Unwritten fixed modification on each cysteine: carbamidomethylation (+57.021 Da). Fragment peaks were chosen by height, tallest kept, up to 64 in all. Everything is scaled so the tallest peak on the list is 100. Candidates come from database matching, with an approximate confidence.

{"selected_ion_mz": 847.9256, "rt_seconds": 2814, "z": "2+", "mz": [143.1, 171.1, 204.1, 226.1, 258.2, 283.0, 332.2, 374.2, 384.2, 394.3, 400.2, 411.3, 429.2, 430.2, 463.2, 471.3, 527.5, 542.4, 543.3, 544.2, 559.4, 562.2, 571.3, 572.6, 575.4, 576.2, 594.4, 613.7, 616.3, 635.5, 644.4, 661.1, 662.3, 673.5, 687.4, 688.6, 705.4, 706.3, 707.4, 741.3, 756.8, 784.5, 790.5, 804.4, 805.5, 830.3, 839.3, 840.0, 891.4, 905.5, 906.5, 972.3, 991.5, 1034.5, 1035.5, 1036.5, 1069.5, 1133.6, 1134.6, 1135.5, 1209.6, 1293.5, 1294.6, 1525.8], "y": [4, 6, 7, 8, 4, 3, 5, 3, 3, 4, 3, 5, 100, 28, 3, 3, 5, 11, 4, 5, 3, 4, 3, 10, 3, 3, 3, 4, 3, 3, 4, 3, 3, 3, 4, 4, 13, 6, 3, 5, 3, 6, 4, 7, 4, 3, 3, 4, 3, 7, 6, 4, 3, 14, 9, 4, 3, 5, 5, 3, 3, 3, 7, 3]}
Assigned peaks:
a2 143.1
b2 171.1
y2 204.1
b3 258.2
y3 332.2
a5 374.2
b5-H2O 384.2
y4-H2O 411.3
y4 429.2
y4+i 430.2
y5 542.4
y5+i 543.3
b6-H2O 544.2
b6 562.2
y6-H2O 687.4
y6 705.4
y6+i 706.3
b8 790.5
y7 804.4
y7+i 805.5
b9 891.4
y8 905.5
b10-H2O 972.3
y9 1034.5
y9+i 1035.5
y10 1133.6
First choice: VASGSCVETVYIPQGK (confidence 99%)
PTMs: only the fixed ones
Calculated mass: 1693.8345 Da
Error: +1.3 ppm
Intensity explained: 65%
Cleavages seen: 11 of 15
Residues the ladder does not order: V1-A2, G4-C6, G15-K16

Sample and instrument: The proteins were cleaved with trypsin. The mass spectrometer used was Orbitrap Fusion, with HCD as the fragmentation method. Expect fragment mass errors of up to 0.5 m/z.